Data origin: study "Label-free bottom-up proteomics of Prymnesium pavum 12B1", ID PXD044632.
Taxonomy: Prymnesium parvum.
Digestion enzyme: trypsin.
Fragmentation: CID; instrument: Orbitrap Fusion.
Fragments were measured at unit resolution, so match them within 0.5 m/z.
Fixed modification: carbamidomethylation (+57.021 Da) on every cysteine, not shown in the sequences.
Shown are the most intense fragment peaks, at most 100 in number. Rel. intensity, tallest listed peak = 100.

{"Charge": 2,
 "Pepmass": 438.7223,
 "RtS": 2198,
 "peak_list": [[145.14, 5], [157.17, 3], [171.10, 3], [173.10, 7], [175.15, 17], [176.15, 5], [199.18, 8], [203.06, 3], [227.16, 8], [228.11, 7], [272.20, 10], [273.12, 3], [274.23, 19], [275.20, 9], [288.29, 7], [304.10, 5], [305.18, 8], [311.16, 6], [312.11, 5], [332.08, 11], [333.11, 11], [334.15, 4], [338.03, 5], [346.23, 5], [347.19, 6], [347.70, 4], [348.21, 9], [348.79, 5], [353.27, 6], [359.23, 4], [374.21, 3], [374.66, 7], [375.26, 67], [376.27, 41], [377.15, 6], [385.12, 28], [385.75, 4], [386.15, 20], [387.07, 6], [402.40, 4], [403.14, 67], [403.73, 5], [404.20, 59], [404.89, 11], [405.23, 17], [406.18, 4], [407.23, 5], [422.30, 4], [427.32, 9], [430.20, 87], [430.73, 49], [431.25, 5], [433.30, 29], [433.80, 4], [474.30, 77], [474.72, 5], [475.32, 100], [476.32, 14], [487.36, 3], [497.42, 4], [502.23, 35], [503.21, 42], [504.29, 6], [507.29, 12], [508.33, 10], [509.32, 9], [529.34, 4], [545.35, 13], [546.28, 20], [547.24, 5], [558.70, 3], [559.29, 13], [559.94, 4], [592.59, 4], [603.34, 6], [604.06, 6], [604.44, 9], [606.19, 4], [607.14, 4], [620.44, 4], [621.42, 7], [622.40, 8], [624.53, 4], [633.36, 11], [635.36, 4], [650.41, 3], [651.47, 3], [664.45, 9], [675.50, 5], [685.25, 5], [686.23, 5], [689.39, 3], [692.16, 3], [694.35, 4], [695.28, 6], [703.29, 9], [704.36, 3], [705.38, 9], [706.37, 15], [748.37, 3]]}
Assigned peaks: y1 +R (175.15), y2 +V (274.23), y3 +T (375.26), y4 +V (474.30), y5 +A (545.35), b3 +(ac)-SDS (332.08), b4 +A (403.14), b5 +V (502.23), b6 +T (603.34), b2-18 (227.16), b4-18 (385.12), a3 (304.10), precursor-18^2 (430.20)
Putative IDs:
1) (ac)-SDSAVTVR: confident, 99%
Mods: acetylation on the N-terminus; Mass error: -5.5 ppm; Intensity explained: 34%; Backbone bonds with an ion: 5 of 7; Source protein: 40S ribosomal protein S24 (AB1Y20_023700, A0AB34JE68); Location: 2-9; Precursor neutral mass: 875.430 Da